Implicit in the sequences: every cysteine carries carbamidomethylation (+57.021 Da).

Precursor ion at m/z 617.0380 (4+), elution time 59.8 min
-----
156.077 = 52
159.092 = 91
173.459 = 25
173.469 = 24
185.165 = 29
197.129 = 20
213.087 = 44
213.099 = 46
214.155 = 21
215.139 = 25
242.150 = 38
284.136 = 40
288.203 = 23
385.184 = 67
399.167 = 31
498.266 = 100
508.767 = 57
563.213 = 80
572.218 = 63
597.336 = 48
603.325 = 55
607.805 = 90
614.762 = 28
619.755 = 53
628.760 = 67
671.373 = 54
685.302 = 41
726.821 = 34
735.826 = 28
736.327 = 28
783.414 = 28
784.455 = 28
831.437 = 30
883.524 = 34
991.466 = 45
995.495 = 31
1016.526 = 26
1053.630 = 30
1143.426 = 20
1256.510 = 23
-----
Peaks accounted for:
- y1, 156.08
- y2, 213.10
- y3, 284.14
- y4, 385.18
- y5, 498.27
- y6, 597.34
- y7, 783.41
- y9, 995.50
- b11, 1143.43
- b11 2+, 572.22
- b12, 1256.51
- b12 2+, 628.76
- b13 2+, 685.30
- b14 2+, 735.83
- b11-H2O 2+, 563.21
- b12-H2O 2+, 619.76
- b14-H2O 2+, 726.82
- internal IT-H2O, 197.13
- internal PD, 213.09
- internal IT, 215.14
- internal PDW, 399.17
- imm(W), 159.09
- b14 2+ isotope, 736.33
Interpretation: DGSFHHTCGGSLITPDWVLTAGH
How sure: secure
Other contenders: none in contention
PTMs: only the fixed ones; Molecular formula: C108H157N31O34S; Monoisotopic mass: 2464.1230 Da; Error: -0.0 ppm; Observed mass: 2464.123 Da; Peptide ends: one end was not made by the enzyme; Order not shown by the fragments: D1-S11, P15-D16

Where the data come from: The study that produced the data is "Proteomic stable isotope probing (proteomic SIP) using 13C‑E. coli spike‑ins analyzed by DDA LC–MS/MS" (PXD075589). Recorded for this sample: organism: mouse gut microbiome with Escherichia coli spike-in; material: feces peptides spiked with E. coli peptides; treatment: 13C-labeled E. coli peptide spike-in; dose: 2 atom% 13C. The protease used was trypsin. The fragmentation method was HCD, and the measurements were made on Orbitrap Fusion.